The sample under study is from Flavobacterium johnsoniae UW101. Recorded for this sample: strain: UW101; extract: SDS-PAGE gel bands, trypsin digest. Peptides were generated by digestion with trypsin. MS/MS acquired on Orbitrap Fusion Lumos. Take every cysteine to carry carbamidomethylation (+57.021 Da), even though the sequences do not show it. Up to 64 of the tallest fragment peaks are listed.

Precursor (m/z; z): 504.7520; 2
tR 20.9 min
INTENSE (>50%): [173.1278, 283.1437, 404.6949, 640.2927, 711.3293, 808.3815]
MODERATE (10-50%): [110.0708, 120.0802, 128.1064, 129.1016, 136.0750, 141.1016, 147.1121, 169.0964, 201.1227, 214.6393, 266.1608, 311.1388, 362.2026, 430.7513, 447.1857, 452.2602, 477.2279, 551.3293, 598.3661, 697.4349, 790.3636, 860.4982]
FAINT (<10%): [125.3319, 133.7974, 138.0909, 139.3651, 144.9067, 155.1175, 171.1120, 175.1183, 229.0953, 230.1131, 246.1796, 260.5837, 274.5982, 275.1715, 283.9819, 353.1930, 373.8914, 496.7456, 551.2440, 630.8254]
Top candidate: VTPAYDSQK (very strong)
Modifications: none
Monoisotopic mass: 1007.4924 Da
Error: -2.9 ppm
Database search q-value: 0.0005
Species: Flavobacterium johnsoniae
Marked peaks: 808.3815 is y7, 404.6949 is y7^2, 711.3293 is y6, 640.2927 is y5, 173.1278 is a2, 129.1016 is y1-18, 136.0750 is Y immonium, 169.0964 is PA internal, 362.2026 is y3, 147.1121 is y1, 141.1016 is PA-28 internal, 201.1227 is b2, 447.1857 is PAYD internal, 477.2279 is y4, 790.3636 is y7-18, 275.1715 is y2, 230.1131 is y4-18^2